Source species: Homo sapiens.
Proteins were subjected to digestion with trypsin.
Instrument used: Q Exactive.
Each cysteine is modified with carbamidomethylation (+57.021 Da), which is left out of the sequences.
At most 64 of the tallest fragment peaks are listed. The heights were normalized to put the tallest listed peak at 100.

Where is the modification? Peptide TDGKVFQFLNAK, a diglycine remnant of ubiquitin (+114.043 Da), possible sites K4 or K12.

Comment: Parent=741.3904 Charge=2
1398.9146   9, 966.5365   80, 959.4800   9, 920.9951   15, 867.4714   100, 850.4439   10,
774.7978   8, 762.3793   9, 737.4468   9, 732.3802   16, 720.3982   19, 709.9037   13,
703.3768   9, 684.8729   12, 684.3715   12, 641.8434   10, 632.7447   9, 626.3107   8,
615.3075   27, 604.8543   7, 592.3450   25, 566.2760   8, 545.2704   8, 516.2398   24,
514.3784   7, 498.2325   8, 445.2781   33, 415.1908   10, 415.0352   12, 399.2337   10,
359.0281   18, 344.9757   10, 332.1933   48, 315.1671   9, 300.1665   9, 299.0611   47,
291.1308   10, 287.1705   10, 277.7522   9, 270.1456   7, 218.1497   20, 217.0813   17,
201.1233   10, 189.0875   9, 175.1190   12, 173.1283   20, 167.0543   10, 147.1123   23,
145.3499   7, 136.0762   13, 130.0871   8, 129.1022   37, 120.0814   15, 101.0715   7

Position of the modification: K4. Written out: TDGK[+114.0429]VFQFLNAK. The ion evidence from y4 at 445.2781, y7 at 867.4714 and y8 at 966.5365 matches a modified K4 and not a modification on K12.

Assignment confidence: 0.99
Fragment ions:
y7 867.4714
y8 966.5365
y3 332.1933
y1-H2O 129.1022
y4 445.2781
b5 615.3075
y5 592.3450
b4 516.2398
y1 147.1123
y2 218.1497
y6 720.3982
b2 217.0813
parent-H2O^2 732.3802
imm F 120.0814
y7-NH3 850.4439
y2-NH3 201.1233
GK[+114.0429]V internal 399.2337
DGK[+114.0429] internal 415.1908
y6-NH3 703.3768
b6 762.3793
GK[+114.0429] internal 300.1665
y3-NH3 315.1671
a2 189.0875
b4-H2O 498.2325
y1-NH3 130.0871
imm Q 101.0715